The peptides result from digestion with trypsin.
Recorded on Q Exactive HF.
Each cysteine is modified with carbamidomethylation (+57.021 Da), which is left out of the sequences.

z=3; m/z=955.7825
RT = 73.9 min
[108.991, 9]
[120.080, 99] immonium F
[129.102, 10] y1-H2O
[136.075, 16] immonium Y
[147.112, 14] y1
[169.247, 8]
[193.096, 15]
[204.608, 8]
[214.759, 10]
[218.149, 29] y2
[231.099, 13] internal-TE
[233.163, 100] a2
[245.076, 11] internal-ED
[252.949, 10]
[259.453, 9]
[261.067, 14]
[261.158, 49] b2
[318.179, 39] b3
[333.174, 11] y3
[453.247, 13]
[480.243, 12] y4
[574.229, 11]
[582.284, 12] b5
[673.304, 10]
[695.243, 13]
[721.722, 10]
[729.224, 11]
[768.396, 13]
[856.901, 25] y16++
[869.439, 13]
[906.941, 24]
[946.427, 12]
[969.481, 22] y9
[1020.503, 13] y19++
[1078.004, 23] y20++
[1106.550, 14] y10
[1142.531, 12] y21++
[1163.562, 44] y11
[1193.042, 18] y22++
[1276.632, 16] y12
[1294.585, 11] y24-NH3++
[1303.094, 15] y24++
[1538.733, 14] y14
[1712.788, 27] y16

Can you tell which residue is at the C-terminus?
Lysine [K].

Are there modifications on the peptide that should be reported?
None to report.

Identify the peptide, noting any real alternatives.
FLGYTEDEVVSSDFIGHTTSSIFDAK (confidence 90%)

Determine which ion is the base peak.
The signal at m/z 233.163 corresponds to a2, namely the first 2 residues (FL), charge 1+, minus CO.

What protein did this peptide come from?
Glyceraldehyde-3-phosphate dehydrogenase (LOC116300146, A0A6P8I9T7, Actinia tenebrosa), residues 273 to 298.

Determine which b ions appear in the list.
b2, b3 and b5.